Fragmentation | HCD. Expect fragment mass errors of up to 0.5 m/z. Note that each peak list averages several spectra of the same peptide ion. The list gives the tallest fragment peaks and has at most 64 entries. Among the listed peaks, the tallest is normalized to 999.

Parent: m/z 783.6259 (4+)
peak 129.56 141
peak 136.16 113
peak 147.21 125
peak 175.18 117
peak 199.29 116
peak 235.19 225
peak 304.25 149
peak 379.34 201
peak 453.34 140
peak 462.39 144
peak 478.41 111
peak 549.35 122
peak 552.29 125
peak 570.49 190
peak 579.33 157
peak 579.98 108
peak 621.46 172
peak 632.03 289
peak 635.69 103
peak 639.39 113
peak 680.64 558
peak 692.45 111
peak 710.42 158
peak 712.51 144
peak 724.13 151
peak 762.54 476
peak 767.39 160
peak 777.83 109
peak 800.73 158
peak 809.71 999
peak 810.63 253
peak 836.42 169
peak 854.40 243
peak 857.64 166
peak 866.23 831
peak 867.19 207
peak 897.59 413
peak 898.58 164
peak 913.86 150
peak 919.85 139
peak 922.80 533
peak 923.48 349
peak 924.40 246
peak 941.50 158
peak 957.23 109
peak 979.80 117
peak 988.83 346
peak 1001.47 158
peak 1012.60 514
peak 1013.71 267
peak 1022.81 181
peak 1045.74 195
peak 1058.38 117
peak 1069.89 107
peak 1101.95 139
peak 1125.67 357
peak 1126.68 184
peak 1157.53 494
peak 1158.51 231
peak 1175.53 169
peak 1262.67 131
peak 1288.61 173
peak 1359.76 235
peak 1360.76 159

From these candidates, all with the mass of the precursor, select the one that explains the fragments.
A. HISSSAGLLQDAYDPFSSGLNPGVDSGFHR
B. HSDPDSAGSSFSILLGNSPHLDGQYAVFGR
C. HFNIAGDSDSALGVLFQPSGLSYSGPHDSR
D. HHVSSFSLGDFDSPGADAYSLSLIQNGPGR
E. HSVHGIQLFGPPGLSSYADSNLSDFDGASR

B, that is, HSDPDSAGSSFSILLGNSPHLDGQYAVFGR. Counting the matched b and y ions gives 4 for A, 25 for B, 10 for C, 5 for D and 6 for E.

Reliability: almost certain
Fragment matches:
809.71: y15++
866.23: y16++
680.64: y12++
922.80: y17++
1012.60: y9
1157.53: b12-H2O
897.59: y8
1125.67: y10
923.48: b10-H2O
632.03: y11++
1013.71: y9 13C
924.40: b10-H2O 13C
854.40: b9
1359.76: y12
1158.51: b12-H2O 13C
379.34: y3
1126.68: y10 13C
1022.81: y19++
1288.61: b13
836.42: b9-H2O
1175.53: b12
898.58: y8 13C
767.39: b8
1360.76: y12 13C
710.42: b7
941.50: b10
724.13: y13++
712.51: y6
1262.67: y11
552.29: b5
549.35: y5
175.18: y1
136.16: Y immonium
639.39: b6
692.45: b7-H2O or b14-H2O++
478.41: y4